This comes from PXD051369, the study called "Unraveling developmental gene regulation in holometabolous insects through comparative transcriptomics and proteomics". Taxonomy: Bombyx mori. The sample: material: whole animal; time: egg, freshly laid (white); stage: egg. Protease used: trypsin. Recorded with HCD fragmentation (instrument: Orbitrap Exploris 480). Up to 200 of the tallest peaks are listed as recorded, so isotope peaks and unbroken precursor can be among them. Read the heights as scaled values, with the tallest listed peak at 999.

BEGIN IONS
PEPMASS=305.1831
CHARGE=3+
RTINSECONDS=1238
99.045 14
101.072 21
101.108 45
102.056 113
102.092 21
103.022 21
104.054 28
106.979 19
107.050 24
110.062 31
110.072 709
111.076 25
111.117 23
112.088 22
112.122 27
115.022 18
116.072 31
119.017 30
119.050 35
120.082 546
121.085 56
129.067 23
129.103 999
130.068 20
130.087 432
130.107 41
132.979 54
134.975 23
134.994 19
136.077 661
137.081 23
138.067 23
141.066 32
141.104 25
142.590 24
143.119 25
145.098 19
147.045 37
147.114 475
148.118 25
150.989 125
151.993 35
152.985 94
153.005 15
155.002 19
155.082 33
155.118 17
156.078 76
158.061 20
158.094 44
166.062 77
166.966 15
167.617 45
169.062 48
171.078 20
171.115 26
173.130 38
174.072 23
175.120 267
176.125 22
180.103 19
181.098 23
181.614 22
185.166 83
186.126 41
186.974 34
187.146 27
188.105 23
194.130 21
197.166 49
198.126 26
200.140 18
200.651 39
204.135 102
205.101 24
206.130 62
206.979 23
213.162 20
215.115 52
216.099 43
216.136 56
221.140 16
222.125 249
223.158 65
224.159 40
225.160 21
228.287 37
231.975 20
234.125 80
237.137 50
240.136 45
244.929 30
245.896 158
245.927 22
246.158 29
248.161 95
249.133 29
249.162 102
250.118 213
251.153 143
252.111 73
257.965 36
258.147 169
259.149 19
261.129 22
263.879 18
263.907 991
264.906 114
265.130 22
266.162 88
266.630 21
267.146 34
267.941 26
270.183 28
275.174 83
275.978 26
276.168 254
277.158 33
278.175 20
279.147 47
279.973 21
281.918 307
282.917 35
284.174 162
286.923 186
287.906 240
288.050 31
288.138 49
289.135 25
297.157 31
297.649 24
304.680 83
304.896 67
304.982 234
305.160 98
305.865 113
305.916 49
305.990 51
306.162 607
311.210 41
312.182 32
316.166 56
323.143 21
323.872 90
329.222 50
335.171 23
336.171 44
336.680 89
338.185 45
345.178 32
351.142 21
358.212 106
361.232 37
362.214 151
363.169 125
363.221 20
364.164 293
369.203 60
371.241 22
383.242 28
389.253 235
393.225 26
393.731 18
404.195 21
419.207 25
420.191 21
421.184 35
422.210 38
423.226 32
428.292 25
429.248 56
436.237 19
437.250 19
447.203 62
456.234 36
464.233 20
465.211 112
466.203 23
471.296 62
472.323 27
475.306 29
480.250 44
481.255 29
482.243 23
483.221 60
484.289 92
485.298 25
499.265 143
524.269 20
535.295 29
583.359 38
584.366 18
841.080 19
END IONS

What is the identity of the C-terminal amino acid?
Lysine, K.

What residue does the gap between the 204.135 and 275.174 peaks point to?
Observed difference: 71.039. Matching residue: alanine (A). Residue mass: 71.037.

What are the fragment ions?
101.11,a1
104.05,Imm-M
110.07,Imm-H
111.08,Imm-H 13C
129.10,y1-18
130.09,y1-17
130.11,y1-18 13C
147.11,y1
148.12,y1 13C
181.61,b3-17^2+
186.13,y2-18
204.14,y2
258.15,y3-17
259.15,y3-17 13C
275.17,y3
304.68,y6-64^2+
336.68,y6^2+
358.21,y4-64
393.23,y7^2+
393.73,y7^2+ 13C
422.21,y4
471.30,y5-64
475.31,b4-17
535.30,y5

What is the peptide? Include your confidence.
KIHIM(+15.99)AGK
Confidence: very strong, 99%
Probably mixed in: SKLVTVHK (3+), giving b2 216.14, y2 284.17, b3 329.22, y3 383.24, b4 428.29, y4 484.29, y5 583.36